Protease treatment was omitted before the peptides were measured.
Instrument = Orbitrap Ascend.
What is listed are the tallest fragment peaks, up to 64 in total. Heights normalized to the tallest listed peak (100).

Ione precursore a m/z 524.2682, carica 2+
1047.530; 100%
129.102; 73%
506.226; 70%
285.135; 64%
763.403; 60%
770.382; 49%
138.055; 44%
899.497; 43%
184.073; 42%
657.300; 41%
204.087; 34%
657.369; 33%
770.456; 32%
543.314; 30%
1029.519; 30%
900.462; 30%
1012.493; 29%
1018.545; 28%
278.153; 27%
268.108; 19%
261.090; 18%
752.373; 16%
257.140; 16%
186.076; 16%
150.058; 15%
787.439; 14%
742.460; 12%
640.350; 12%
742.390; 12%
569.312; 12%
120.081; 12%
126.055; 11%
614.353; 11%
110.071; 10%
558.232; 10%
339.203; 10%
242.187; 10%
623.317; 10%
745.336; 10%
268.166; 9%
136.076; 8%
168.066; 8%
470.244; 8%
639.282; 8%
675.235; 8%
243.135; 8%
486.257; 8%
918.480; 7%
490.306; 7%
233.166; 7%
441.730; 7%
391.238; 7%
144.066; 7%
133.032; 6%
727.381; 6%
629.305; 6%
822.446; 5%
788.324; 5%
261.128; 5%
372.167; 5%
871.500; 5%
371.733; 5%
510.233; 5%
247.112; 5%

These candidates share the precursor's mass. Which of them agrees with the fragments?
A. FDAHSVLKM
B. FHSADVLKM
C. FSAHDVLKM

Option: B; peptide: FHSADVLKM.

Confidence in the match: near certain
Fragment ions: 1047.530 = precursor | 285.135 = b2 | 763.403 = y7 | 770.382 = b7 | 657.300 = b6 | 900.462 = y8 | 278.153 = y2 | 752.373 = b7-H2O | 257.140 = a2 | 150.058 = y1 | 742.390 = a7 | 120.081 = immonium F | 110.071 = immonium H | 558.232 = b5 | 490.306 = y4 | 441.730 = y8-H2O 2+ | 391.238 = y3 | 629.305 = a6 | 261.128 = y2-NH3 | 372.167 = b3